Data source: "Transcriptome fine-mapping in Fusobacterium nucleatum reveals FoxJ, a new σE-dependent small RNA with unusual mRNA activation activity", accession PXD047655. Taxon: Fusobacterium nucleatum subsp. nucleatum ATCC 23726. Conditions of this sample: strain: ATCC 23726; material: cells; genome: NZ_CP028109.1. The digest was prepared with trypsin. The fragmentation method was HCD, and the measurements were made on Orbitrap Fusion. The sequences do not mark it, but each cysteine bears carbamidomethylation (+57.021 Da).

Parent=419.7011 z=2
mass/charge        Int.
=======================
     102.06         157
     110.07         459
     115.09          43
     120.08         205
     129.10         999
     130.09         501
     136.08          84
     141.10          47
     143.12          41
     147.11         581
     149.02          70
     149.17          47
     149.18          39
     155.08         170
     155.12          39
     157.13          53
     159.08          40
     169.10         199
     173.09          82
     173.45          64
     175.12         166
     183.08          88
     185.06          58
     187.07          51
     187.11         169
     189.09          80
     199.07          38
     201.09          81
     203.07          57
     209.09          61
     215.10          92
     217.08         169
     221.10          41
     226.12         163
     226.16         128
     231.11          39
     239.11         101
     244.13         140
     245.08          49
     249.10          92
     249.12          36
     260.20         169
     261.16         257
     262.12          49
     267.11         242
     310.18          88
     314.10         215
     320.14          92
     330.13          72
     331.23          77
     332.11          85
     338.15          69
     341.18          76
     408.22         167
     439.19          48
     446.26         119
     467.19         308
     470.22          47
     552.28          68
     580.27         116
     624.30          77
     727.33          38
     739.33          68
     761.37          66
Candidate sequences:
  VDSEFNK (secure, 98%)
Chemical formula: C36H55N9O14 | Calculated monoisotopic mass: 837.3868 Da | Mass error: +1.0 ppm | Matched intensity: 44% | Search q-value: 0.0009 | Order not shown by the fragments: S3-E4
Fragment assignments:
129.10 y_1-H2O
147.11 y_1
130.09 y_1-NH3
261.16 y_2
314.10 internal DSE-H2O
120.08 imm(F)
187.11 a_2
408.22 y_3
102.06 imm(E)
244.13 y_2-NH3
215.10 b_2
332.11 internal DSE
624.30 y_5
739.33 y_6